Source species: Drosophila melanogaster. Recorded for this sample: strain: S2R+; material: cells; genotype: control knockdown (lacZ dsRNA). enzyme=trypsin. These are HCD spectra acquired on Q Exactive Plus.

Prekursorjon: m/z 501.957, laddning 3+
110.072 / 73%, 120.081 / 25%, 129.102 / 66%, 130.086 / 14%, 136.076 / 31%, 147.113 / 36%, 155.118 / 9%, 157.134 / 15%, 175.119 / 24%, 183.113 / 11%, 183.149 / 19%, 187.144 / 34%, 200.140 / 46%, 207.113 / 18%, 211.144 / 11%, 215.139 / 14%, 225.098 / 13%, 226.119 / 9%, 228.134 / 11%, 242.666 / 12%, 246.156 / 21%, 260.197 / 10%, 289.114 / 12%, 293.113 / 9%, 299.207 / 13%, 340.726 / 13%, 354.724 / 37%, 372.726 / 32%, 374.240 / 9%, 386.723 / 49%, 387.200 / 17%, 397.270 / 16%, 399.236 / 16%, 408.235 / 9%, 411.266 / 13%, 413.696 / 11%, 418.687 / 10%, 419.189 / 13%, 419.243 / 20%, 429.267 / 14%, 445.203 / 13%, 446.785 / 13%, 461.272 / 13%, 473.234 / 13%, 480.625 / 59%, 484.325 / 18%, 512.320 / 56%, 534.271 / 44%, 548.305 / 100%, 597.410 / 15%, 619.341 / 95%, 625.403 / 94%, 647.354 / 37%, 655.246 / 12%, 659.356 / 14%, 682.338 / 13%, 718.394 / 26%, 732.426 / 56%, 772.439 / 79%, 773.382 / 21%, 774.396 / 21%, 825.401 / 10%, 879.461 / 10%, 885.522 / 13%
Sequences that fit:
1) LREILM(ox)LASSNIK [0.99]
Mods: oxidation on M6; Elemental formula: C65H118N18O20S; Monoisotopic mass: 1502.8490 Da; Explained intensity: 49%; Bonds covered: 10 of 12; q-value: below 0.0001; Protein match: DNA-directed RNA polymerase I subunit RPA1 (RpI1, P91875); Taxon: Drosophila melanogaster
Explained peaks: y1-H2O at 129.102, y1-NH3 at 130.086, y1 at 147.113, y2 at 260.197, internal SSN at 289.114, y3 at 374.240, b6++ at 386.723, b3 at 399.236, y4 at 461.272, parent-CH4SO+++ at 480.625, a4 at 484.325, b4 at 512.320, y5 at 548.305, a5 at 597.410, y6 at 619.341, b5 at 625.403, y7 at 732.426, b6 at 772.439, y8 at 879.461, b7 at 885.522